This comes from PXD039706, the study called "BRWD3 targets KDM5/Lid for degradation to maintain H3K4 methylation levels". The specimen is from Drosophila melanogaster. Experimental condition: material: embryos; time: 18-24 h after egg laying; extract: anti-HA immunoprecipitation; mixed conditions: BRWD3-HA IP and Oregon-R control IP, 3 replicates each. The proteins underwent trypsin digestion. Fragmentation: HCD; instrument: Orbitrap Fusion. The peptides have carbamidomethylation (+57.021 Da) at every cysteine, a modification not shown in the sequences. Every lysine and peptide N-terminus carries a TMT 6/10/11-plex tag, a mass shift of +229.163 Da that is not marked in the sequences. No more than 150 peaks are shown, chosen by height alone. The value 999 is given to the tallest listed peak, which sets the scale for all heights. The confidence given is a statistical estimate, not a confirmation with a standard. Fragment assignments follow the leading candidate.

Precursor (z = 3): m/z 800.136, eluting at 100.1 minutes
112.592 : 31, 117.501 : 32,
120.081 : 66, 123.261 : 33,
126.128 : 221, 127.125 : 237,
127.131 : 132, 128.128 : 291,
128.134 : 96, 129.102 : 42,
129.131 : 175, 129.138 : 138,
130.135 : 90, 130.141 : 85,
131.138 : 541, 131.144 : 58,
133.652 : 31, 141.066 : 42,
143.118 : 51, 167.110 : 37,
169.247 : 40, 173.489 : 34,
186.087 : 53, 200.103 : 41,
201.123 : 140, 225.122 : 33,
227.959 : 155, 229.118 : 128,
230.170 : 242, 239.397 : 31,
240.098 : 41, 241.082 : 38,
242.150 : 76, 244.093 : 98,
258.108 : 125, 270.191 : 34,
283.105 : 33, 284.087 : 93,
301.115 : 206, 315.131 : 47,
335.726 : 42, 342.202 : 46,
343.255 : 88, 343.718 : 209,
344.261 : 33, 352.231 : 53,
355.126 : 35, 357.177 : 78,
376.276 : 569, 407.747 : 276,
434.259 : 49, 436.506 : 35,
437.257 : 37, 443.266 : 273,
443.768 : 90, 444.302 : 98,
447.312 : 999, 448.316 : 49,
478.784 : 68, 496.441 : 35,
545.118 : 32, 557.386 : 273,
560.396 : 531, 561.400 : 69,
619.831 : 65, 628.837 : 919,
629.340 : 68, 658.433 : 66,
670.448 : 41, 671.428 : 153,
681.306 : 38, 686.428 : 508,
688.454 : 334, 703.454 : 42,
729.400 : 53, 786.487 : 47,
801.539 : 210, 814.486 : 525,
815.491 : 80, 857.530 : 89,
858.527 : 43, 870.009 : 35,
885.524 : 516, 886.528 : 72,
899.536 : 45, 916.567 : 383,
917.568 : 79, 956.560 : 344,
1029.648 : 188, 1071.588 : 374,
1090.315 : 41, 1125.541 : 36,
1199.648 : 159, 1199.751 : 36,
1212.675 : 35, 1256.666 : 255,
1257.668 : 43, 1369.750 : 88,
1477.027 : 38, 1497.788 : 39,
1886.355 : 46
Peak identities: y1 +K at 376.276, y2 +A at 447.312, y3 +L at 560.396, y4 +Q at 688.454, y6 +DL at 916.567, y7 +I at 1029.648, y9 +GL at 1199.751, b1 +I at 343.255, b2 +T at 444.302, b3 +L at 557.386, b4 +E at 686.428, b5 +Q at 814.486, b6 +A at 885.524, b7 +A at 956.560, b8 +D at 1071.588, b9 +Q at 1199.648, b10 +G at 1256.666, b11 +L at 1369.750, y4-H2O at 670.448, y4-NH3 at 671.428, y6-NH3 at 899.536, a4 at 658.433, a5 at 786.487, a6 at 857.530, int. QG at 186.087, int. QA at 200.103, int. ID-CO at 201.123, int. ID at 229.118, int. EQ-H2O at 240.098, int. LQ at 242.150, int. DQ at 244.093, int. EQ at 258.108, int. DQG at 301.115, int. ADQ at 315.131, int. LID at 342.202, int. DLQ at 357.177, whole tag at 230.170, reporter ion at 126.128, reporter ion at 127.125, reporter ion at 127.131, reporter ion at 128.128, reporter ion at 128.134, reporter ion at 129.131, reporter ion at 129.138, reporter ion at 130.135, reporter ion at 130.141, reporter ion at 131.138, reporter ion at 131.144, b1 M+1 at 344.261, y2 M+1 at 448.316, y3 M+1 at 561.400, b5 M+1 at 815.491, a6 M+1 at 858.527, b6 M+1 at 886.528, y6 M+1 at 917.568, b10 M+1 at 1257.668
Best candidate: ITLEQAADQGLIDLQLAK
Posterior probability: 99%
Modifications: only the fixed ones; Molecular formula: C101[13C]8H186N24[15N]2O33; Theoretical neutral mass: 2397.3885 Da; Backbone bonds with an ion: 16 of 17; Order not fixed by the main ion series: D13-L14